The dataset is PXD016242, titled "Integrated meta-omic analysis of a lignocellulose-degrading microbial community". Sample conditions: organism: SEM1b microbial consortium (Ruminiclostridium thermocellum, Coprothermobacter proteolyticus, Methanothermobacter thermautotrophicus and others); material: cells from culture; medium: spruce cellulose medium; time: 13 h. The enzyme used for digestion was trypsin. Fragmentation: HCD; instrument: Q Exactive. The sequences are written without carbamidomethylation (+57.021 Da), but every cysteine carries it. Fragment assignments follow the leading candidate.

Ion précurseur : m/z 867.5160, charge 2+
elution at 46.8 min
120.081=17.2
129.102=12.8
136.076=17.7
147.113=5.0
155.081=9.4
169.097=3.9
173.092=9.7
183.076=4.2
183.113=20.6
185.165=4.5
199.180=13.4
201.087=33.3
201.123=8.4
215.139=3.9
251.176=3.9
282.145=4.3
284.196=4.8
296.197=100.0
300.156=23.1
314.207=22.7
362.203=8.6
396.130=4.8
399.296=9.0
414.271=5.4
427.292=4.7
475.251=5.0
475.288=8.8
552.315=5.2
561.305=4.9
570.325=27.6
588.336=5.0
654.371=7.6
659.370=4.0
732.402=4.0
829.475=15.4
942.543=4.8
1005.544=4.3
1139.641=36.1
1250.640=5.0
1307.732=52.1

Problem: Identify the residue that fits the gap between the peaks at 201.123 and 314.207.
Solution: The residue matching the gap of 113.084 is leucine or isoleucine (L/I), residue mass 113.084.

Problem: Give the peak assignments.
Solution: 147.113 (y1 +K) | 475.251 (y5) | 588.336 (y6 +I) | 659.370 (y7 +A) | 829.475 (y9 +GL) | 1139.641 (y13) | 570.325 (y13²⁺) | 1307.732 (y15 +PA) | 654.371 (y15²⁺) | 201.123 (b2 +VT) | 314.207 (b3 +L) | 427.292 (b4 +I) | 129.102 (y1-H2O) | 183.113 (b2-H2O) | 296.197 (b3-H2O) | 399.296 (a4) | 155.081 (internal-PG) | 169.097 (internal-PA) | 215.139 (internal-TL)

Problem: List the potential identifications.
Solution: VTLIPAPGGVGLAIGDVGK
How sure: 99%
Close rivals: none

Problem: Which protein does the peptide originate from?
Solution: Small ribosomal subunit protein uS5 (rps5, O26131, Methanothermobacter thermautotrophicus), residues 144 to 162.

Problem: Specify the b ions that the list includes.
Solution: b2, b3 and b4.